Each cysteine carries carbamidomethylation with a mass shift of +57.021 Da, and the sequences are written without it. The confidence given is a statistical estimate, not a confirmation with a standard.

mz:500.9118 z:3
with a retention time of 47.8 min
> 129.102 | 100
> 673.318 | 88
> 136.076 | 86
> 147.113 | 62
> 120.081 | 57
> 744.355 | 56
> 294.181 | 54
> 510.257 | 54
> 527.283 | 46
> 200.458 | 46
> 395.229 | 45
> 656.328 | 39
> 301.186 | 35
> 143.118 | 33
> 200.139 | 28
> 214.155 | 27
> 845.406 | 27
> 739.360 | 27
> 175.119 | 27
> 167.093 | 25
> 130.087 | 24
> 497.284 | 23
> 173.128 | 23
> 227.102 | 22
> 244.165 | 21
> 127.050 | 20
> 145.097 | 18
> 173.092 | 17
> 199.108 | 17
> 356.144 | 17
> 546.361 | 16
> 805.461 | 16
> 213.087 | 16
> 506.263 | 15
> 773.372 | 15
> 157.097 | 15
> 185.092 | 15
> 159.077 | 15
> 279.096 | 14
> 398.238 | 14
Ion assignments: y1 +K 147.113, y2 +F 294.181, y3 +T 395.229, y4 +D 510.257, y5 +Y 673.318, y6 +A 744.355, y7 +T 845.406, b2 +KA 200.139, b3 +T 301.186, b4 +P 398.238, b5 +E 527.283, b6 +E 656.328, y1-H2O 129.102, y1-NH3 130.087, b7-H2O 739.360, internal-AT-CO 145.097, internal-AT 173.092, internal-TP 199.108, internal-PE 227.102, internal-YD 279.096, internal-PEE 356.144, immonium F 120.081, immonium Y 136.076
Proposed sequence: KATPEETAYDTFK
How sure: 0.99
Share of listed intensity explained: 72%; Cleavages seen: 11 of 12; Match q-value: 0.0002; Neutral mass: 1499.714 Da

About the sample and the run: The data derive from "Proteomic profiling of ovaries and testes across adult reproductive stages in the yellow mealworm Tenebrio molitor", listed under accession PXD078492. organism=Tenebrio molitor. Sample conditions: material: ovary; time: 1 days post-eclosion. Proteolysis: trypsin. Instrument: Q Exactive HF; fragmentation: HCD.